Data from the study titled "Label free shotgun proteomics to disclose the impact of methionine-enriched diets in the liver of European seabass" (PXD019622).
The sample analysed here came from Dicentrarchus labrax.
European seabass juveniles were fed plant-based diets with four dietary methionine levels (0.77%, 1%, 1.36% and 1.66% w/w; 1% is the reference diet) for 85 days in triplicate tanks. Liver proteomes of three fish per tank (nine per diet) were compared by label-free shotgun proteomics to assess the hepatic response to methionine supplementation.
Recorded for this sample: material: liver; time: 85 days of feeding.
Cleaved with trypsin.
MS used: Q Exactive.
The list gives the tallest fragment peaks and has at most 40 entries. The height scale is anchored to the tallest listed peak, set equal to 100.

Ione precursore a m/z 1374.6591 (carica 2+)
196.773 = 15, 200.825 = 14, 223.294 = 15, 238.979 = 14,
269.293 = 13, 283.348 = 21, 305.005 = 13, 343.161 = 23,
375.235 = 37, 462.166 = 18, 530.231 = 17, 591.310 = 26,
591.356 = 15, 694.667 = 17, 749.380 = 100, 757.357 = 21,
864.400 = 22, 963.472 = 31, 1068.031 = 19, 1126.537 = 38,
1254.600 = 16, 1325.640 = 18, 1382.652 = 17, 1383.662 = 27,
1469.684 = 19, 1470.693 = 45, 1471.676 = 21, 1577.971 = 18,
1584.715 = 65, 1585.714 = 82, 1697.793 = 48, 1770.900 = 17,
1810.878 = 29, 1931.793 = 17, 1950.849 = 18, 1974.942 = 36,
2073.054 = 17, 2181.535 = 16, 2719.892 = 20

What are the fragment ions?
375.235 y3, 591.310 y5, 749.380 y7, 864.400 y8, 963.472 y9, 1126.537 y10, 1254.600 y11, 1325.640 y12, 1382.652 y13, 1469.684 y14, 1584.715 y15, 1697.793 y16, 1810.878 y17, 530.231 b5-NH3, 757.357 b7-H2O, 343.161 NEV internal, 462.166 SMNE internal, 1383.662 y13 M+1, 1585.714 y15 M+1

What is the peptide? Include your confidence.
TLSMNEVYLIDSGAQYVDGTTDVTR - very strong, 99%

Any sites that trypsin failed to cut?
None were missed.

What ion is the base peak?
Peak at m/z 749.380, assigned y7: the last 7 residues (GTTDVTR), charge 1+.

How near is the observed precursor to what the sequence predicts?
The theoretical m/z is 1374.6553, which gives an error of +2.8 ppm.

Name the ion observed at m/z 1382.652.
The ion at m/z 1382.652 is y13, corresponding to the last 13 residues (GAQYVDGTTDVTR), charge 1+.